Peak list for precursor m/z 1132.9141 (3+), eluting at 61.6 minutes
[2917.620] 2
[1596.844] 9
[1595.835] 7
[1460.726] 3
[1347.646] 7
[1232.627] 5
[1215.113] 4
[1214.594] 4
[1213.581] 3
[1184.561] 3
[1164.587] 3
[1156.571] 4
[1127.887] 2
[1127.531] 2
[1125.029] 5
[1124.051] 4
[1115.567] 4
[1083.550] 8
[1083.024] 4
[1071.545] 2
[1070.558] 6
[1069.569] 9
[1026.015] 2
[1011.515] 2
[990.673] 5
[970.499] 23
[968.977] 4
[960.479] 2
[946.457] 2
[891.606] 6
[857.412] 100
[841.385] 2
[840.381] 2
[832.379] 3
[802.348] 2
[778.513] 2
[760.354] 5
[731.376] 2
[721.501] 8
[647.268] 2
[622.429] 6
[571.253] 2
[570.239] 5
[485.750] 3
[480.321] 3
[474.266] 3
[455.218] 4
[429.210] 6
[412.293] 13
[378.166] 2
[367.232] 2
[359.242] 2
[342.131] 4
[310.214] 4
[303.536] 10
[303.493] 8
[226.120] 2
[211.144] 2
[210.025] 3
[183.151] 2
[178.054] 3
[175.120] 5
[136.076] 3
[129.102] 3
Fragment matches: y(1) at 175.120 | y(3) at 359.242 | y(4) at 474.266 | y(7) at 760.354 | y(8) at 857.412 | y(8)^2 at 429.210 | y(9) at 970.499 | y(9)^2 at 485.750 | y(10) at 1069.569 | y(11) at 1232.627 | y(12) at 1347.646 | y(13) at 1460.726 | b(4) at 412.293 | b(6) at 622.429 | b(7) at 721.501 | b(8) at 778.513 | b(9) at 891.606 | b(10) at 990.673 | b(15) at 1595.835 | b(18)^2 at 968.977 | b(20)^2 at 1083.024 | b(21)^2 at 1164.587 | y(8)-NH3 at 840.381 | y(11)-H2O at 1214.594 | b(18)-NH3^2 at 960.479 | IP-CO internal at 183.151 | IP internal at 211.144 | PIV internal at 310.214 | PDE internal at 342.131 | PIVG internal at 367.232 | DYV internal at 378.166 | PDEI internal at 455.218 | PIVGI internal at 480.321 | PDEID internal at 570.239 | immonium Y at 136.076 | b(15) M+1 at 1596.844
Candidates, best first:
#1 KLGIPIVGIVDTNC(cam)DPDEIDYVIPGNDDAIR (99%)
Modified residues: carbamidomethylation on C14; Chemical formula: C148H238N38O51S; Calculated monoisotopic mass: 3395.6919 Da; Mass error: +8.4 ppm; Neutral mass: 3395.720 Da; Residues whose order the peaks leave open: K1-I4, P5-I6, D11-D15, P16-E18, G25-D27, A29-I30

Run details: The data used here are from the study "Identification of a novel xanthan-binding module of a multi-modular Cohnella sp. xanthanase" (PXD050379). Sample: Cohnella sp. Sample details: strain: 56 VKM B-36720; genome: JAZDQE000000000; material: culture supernatant (secretome); extract: in-gel tryptic digest. The enzyme used for digestion was trypsin. How were the spectra acquired? On Q Exactive HF, using HCD.